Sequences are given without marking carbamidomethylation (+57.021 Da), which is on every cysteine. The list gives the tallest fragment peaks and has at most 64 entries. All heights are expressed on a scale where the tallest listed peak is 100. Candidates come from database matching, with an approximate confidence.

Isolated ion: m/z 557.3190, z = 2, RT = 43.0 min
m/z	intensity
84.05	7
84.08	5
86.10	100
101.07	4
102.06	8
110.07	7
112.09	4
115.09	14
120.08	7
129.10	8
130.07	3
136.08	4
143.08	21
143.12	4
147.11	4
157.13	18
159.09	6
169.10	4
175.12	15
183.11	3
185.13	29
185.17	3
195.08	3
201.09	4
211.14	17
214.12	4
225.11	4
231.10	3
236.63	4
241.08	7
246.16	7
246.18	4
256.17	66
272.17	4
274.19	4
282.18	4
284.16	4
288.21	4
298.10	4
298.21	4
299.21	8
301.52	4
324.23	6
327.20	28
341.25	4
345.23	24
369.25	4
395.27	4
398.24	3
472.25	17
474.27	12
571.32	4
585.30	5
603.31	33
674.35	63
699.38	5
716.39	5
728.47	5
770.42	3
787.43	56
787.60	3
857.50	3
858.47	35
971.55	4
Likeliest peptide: AALALAEEVRA, probability 0.99
Formula: C48H84N14O16
Calculated mass: 1112.6190 Da
Precursor mass error: +4.0 ppm
Matched intensity: 72%
Bond coverage: 8 of 10
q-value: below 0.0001
Species: Streptomyces peucetius
Neutral mass: 1112.623 Da
Identified fragments: 246.16 [y2 +RA] | 345.23 [y3 +V] | 474.27 [y4 +E] | 603.31 [y5 +E] | 674.35 [y6 +A] | 787.43 [y7 +L] | 858.47 [y8 +A] | 971.55 [y9 +L] | 143.08 [b2 +AA] | 256.17 [b3 +L] | 327.20 [b4 +A] | 585.30 [y5-H2O] | 115.09 [a2] | 299.21 [a4] | 157.13 [AL-CO internal] | 185.13 [AL internal] | 201.09 [AE internal] | 298.21 [LAL internal] | 369.25 [ALAL internal] | 84.05 [E-H2O immonium] | 86.10 [L/I immonium] | 102.06 [E immonium] | 112.09 [R-NH3 immonium]

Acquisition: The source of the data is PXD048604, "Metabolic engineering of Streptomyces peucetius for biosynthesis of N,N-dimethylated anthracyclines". Sample from Streptomyces peucetius subsp. caesius. Protease: trypsin. Acquisition: HCD on Q Exactive HF.